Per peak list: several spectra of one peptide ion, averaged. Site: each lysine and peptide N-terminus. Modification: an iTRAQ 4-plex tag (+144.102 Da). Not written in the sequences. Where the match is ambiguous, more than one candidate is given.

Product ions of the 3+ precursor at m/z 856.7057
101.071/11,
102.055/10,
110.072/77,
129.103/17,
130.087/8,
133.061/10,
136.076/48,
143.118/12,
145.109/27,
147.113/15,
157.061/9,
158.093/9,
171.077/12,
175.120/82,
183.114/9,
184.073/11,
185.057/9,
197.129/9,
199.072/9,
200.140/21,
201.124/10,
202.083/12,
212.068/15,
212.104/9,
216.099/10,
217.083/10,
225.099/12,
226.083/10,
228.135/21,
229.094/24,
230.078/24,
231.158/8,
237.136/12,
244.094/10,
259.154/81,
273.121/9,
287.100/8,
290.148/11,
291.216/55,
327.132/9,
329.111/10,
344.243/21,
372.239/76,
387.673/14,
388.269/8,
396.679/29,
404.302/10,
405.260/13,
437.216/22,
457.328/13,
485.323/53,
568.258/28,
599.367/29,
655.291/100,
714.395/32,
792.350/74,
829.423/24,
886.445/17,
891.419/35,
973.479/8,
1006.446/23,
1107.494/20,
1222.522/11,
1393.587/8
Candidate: NILNDDGSSDGNDTDVHSMFDR
Estimated probability: 0.99
Calculated monoisotopic mass: 2567.0952 Da | Cleavages seen: 19 of 21 | Residues the ladder does not order: S9-D10, G11-N12
Assigned peaks:
101.071/11 <n/a>,
102.055/10 <n/a>,
110.072/77 <immonium H>,
129.103/17 <n/a>,
130.087/8 <n/a>,
133.061/10 <n/a>,
136.076/48 <n/a>,
143.118/12 <n/a>,
145.109/27 <whole tag>,
147.113/15 <n/a>,
157.061/9 <n/a>,
158.093/9 <y1-NH3>,
171.077/12 <n/a>,
175.120/82 <y1>,
183.114/9 <n/a>,
184.073/11 <n/a>,
185.057/9 <n/a>,
197.129/9 <n/a>,
199.072/9 <int. DT-H2O>,
200.140/21 <int. LN-CO>,
201.124/10 <n/a>,
202.083/12 <int. ND-CO>,
212.068/15 <n/a>,
212.104/9 <n/a>,
216.099/10 <n/a>,
217.083/10 <int. DT>,
225.099/12 <int. HS>,
226.083/10 <n/a>,
228.135/21 <int. LN>,
229.094/24 <n/a>,
230.078/24 <int. ND>,
231.158/8 <a1>,
237.136/12 <int. VH>,
244.094/10 <n/a>,
259.154/81 <b1>,
273.121/9 <y2-NH3>,
287.100/8 <int. DGN>,
290.148/11 <y2>,
291.216/55 <n/a>,
327.132/9 <n/a>,
329.111/10 <n/a>,
344.243/21 <a2>,
372.239/76 <b2>,
387.673/14 <y6-H2O++>,
388.269/8 <n/a>,
396.679/29 <y6++>,
404.302/10 <n/a>,
405.260/13 <n/a>,
437.216/22 <y3>,
457.328/13 <a3>,
485.323/53 <b3>,
568.258/28 <y4>,
599.367/29 <b4>,
655.291/100 <y5>,
714.395/32 <b5>,
792.350/74 <y6>,
829.423/24 <b6>,
886.445/17 <b7>,
891.419/35 <y7>,
973.479/8 <b8>,
1006.446/23 <y8>,
1107.494/20 <y9>,
1222.522/11 <y10>,
1393.587/8 <y12>

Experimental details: Species: Plasmodium falciparum. The data were collected using HCD fragmentation.